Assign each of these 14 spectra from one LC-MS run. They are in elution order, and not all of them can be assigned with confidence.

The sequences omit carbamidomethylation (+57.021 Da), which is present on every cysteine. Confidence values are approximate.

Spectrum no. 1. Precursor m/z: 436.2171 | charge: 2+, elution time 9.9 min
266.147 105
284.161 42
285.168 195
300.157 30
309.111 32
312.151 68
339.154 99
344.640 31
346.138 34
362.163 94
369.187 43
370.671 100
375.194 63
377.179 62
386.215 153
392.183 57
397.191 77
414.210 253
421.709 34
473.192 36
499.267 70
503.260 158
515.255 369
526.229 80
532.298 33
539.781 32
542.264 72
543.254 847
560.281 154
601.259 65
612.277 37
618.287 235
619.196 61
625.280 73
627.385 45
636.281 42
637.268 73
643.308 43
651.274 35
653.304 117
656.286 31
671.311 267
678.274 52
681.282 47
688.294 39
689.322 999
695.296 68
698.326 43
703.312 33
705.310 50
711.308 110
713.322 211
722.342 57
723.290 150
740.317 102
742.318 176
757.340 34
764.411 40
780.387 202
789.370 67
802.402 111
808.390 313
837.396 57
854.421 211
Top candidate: none found

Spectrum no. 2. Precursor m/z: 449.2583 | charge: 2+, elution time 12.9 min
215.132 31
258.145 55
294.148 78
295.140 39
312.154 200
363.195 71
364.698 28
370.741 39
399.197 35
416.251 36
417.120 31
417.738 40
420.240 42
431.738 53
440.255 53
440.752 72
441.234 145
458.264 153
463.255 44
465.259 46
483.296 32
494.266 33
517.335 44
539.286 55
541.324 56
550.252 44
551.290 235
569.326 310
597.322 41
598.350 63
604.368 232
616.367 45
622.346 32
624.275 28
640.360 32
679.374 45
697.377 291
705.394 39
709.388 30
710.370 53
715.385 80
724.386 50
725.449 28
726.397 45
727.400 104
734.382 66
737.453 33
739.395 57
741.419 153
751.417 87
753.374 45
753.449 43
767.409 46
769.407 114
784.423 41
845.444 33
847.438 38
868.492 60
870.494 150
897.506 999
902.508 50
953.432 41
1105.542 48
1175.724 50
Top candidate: no confident match

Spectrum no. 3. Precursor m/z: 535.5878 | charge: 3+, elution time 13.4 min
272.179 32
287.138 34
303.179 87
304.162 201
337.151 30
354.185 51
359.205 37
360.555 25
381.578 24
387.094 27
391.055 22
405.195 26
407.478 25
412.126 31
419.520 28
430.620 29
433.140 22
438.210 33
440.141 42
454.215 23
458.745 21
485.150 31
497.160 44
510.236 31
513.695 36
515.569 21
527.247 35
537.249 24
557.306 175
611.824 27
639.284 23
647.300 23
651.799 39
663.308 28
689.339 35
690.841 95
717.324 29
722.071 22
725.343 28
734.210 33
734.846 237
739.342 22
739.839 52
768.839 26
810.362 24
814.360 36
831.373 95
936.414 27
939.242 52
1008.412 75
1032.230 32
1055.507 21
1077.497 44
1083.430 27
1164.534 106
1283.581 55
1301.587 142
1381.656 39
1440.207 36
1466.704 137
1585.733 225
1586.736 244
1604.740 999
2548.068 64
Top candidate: no reliable match

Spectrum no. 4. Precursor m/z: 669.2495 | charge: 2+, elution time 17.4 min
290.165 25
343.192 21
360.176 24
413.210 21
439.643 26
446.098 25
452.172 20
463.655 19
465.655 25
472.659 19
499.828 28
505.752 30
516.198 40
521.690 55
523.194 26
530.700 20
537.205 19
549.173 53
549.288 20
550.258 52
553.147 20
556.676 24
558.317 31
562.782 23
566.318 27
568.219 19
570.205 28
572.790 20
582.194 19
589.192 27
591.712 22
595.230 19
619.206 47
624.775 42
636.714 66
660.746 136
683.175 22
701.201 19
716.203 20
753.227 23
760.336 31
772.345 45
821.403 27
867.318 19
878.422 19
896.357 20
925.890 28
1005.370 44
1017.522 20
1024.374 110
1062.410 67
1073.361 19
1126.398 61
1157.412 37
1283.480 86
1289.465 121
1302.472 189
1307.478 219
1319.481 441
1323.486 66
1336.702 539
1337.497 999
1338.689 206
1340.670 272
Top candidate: unknown

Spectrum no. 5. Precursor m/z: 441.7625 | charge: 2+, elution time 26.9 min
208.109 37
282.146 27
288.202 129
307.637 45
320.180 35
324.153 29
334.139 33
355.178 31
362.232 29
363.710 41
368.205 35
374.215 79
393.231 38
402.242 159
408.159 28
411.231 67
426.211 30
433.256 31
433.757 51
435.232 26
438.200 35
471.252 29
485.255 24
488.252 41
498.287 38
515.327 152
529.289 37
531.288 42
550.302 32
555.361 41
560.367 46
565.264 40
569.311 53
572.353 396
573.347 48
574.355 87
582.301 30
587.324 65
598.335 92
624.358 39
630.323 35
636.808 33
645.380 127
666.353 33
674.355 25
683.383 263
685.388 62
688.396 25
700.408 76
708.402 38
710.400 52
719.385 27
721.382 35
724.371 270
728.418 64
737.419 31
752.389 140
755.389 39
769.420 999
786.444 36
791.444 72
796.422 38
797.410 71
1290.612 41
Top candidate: no peptide assigned

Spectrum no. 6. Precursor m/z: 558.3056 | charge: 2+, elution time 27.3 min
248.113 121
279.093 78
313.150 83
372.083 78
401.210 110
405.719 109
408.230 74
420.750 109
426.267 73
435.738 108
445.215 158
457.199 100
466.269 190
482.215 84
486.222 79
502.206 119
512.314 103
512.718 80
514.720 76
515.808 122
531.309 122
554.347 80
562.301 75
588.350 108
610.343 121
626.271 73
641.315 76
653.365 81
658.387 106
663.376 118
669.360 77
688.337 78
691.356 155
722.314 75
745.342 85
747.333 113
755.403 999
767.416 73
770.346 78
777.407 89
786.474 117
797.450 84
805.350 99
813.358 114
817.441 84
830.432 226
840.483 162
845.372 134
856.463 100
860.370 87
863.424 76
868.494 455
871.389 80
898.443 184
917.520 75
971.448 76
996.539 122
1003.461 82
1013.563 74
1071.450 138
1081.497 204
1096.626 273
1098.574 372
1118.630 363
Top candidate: not identified

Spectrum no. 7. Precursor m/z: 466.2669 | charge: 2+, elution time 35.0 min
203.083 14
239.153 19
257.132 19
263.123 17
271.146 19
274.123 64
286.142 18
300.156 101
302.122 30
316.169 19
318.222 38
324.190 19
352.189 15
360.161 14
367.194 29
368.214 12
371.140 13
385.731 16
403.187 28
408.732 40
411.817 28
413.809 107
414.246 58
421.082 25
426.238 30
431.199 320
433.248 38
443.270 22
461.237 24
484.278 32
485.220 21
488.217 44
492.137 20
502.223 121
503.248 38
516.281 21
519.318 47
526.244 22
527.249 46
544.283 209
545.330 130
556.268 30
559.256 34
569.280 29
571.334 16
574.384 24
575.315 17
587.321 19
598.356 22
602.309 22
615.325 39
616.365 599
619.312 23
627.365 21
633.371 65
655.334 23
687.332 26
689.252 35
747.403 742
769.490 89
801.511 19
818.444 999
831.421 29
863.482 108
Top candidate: IAMAIDIGK (likely)
Fragment annotation: {"int. AM": 203.083, "int. AMA": 274.123, "int. DIG": 286.142, "int. AID": 300.156, "b3": 316.169, "int. MAID": 431.199, "y5": 545.330, "a6": 587.321, "y6-H2O": 598.356, "b6": 615.325, "y6": 616.365, "y7": 747.403, "y8": 818.444}

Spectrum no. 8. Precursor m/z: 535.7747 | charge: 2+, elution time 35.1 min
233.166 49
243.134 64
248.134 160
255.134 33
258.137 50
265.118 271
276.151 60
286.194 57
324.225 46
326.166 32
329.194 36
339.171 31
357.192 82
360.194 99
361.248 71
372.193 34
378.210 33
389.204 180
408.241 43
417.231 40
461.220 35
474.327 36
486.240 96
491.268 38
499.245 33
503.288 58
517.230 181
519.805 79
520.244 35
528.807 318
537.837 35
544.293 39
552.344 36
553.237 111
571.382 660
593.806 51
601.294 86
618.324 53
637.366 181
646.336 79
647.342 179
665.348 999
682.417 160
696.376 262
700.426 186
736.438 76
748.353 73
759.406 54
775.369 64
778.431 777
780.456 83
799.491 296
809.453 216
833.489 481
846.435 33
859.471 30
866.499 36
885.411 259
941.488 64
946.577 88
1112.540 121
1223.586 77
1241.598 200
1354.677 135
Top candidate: EYIEFIEK (likely)
Fragment annotation: {"a2": 265.118, "y2": 276.151, "int. IEFI": 503.288, "b4-H2O": 517.230, "y5-H2O": 647.342, "y5": 665.348, "y6": 778.431, "y7": 941.488}

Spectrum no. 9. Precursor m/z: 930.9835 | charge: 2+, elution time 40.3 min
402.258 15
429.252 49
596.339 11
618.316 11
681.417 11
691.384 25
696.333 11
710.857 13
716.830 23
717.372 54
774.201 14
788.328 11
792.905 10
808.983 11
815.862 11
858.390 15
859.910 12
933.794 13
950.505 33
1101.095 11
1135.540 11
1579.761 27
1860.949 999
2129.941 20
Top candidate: no peptide assigned

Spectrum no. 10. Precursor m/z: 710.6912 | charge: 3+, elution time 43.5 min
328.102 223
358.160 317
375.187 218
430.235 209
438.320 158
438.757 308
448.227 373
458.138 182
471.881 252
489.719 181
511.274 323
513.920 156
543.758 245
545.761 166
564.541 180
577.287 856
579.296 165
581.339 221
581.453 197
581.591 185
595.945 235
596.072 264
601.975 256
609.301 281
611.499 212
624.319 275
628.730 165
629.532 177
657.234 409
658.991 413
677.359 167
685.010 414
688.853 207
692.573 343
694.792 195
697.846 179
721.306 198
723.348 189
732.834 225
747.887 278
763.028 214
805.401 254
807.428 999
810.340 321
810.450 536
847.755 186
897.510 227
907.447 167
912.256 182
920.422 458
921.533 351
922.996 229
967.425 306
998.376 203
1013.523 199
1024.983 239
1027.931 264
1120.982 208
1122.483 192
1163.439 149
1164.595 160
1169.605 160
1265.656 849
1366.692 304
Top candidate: unassigned

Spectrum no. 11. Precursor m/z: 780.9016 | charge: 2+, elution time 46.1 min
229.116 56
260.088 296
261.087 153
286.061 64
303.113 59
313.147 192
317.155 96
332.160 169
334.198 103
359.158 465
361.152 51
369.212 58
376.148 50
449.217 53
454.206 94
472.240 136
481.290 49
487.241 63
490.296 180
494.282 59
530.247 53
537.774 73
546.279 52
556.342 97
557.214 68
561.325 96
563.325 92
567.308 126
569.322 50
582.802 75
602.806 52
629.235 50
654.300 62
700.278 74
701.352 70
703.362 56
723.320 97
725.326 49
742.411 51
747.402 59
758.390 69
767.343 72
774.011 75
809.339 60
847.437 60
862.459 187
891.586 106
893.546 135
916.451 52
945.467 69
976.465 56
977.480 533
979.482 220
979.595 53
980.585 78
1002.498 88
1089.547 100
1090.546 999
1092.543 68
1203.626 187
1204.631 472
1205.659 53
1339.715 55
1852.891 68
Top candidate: none found

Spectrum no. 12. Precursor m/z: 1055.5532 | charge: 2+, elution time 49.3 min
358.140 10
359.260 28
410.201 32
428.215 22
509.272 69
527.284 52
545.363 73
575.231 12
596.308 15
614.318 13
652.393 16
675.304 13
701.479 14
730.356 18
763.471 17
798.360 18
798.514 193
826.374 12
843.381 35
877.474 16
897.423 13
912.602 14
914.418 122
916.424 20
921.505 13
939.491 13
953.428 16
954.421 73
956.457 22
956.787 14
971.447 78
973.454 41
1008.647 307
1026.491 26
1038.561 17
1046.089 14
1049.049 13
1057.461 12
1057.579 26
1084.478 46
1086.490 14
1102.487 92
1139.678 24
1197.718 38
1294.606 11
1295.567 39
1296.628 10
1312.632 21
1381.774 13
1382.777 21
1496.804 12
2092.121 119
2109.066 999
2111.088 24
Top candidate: unknown

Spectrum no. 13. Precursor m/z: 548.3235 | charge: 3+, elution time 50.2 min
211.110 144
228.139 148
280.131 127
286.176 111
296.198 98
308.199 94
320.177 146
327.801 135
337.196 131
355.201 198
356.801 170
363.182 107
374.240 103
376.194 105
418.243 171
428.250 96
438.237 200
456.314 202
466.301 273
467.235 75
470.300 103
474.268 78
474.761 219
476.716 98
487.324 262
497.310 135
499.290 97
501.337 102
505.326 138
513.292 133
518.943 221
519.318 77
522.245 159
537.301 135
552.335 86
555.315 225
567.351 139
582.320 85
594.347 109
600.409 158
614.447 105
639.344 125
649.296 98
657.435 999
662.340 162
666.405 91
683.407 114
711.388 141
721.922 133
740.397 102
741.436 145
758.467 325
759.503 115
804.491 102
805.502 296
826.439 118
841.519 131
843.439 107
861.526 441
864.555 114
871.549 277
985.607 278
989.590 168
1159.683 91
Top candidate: not identified

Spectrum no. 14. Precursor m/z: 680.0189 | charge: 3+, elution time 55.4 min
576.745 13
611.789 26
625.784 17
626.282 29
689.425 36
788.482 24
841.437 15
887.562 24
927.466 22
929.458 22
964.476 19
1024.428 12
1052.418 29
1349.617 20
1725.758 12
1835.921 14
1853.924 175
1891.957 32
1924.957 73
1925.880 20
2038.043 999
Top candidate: not identified

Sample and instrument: Derived from Flavobacterium johnsoniae. Enzyme: trypsin. The measurements were made on timsTOF Pro.